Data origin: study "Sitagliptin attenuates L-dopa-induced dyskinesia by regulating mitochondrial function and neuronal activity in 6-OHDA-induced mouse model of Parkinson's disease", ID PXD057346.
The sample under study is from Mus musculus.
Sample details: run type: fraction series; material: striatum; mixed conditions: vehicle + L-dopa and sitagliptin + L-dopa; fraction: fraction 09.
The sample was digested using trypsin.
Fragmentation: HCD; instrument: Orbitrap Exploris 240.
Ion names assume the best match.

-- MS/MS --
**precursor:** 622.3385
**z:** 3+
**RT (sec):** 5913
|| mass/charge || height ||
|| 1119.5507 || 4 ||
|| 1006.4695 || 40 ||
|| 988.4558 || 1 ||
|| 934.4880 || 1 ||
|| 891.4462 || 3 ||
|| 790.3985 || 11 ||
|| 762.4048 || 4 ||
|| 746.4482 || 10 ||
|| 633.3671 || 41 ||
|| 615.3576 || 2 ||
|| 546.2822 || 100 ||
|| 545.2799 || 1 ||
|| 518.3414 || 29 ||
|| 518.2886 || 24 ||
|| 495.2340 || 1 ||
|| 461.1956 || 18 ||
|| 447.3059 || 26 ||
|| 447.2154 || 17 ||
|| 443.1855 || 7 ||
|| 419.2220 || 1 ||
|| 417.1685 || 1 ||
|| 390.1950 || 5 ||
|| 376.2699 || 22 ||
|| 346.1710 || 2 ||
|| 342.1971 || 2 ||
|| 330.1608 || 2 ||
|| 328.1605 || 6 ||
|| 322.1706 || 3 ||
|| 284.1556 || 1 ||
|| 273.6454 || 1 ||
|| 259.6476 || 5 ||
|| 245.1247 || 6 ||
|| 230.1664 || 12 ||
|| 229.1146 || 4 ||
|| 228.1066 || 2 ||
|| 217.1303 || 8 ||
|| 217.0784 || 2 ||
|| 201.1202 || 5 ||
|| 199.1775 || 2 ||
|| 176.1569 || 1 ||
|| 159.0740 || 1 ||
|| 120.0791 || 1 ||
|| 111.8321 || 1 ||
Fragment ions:
* 376.2699 = y1
* 447.3059 = y2
* 518.3414 = y3
* 633.3671 = y4
* 746.4482 = y5
* 390.1950 = b1
* 447.2154 = b2
* 546.2822 = b3
* 790.3985 = b5
* 891.4462 = b6
* 1006.4695 = b7
* 1119.5507 = b8
* 615.3576 = y4-H2O
* 988.4558 = b7-H2O
* 419.2220 = a2
* 518.2886 = a3
* 762.4048 = a5
* 201.1202 = int DL-CO
* 217.0784 = int TD
* 217.1303 = int PF-CO
* 229.1146 = int DL
* 245.1247 = int PF
* 328.1605 = int PFT-H2O
* 330.1608 = int TDL
* 342.1971 = int DLL
* 346.1710 = int PFT
* 461.1956 = int PFTD
* 120.0791 = Imm-F
* 230.1664 = intact tag
Proposed sequence: [+229.1629]-C[+57.0215]GVPFTDLLDAAK[+229.1629]
P(correct): 0.99
PTMs: a TMT 6/10/11-plex tag on the N-terminus, carbamidomethylation on C1 and a TMT 6/10/11-plex tag on K13 | Elemental formula: C78[13C]8H139N17[15N]2O24S | Error: -12.5 ppm | Matched intensity: 93% | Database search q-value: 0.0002 | Source protein: AMP deaminase 2 (Ampd2, Q9DBT5) | Taxon: Mus musculus | Stretches of unproven order: P4-F5